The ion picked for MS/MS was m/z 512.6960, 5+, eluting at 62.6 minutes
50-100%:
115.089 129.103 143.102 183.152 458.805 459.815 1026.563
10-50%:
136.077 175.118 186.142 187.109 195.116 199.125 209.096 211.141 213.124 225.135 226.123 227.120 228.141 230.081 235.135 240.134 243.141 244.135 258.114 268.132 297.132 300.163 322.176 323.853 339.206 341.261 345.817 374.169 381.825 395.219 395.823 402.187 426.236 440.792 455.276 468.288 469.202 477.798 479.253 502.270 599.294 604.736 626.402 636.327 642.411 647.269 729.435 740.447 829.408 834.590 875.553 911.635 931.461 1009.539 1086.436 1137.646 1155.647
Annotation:
1026.563,y9
175.118,y1
1009.539,y9-NH3
729.435,y6
1137.646,y10-NH3
Possible sequences:
  AADVPIVVAVNKIDKPEASPEKIR 60%
Measured neutral mass: 2558.444 Da

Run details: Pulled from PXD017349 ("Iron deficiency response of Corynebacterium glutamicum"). Biological source: Corynebacterium glutamicum ATCC 13032. The study examines how the soil bacterium Corynebacterium glutamicum adjusts its proteome to iron limitation during growth in glucose minimal medium. Wild-type cells were grown with regular (36 µM) or low (1 µM) iron in biological triplicates, with technical replicates, and harvested in late exponential phase. They were analysed by shotgun nanoLC-MS/MS and SWATH-MS quantification. Conditions of this sample: strain: ATCC 13032; genotype: wild type; material: cells; medium: glucose minimal medium; time: late exponential phase; treatment: regular iron; dose: 36 µM iron. enzyme=trypsin. The instrument used was TripleTOF 6600.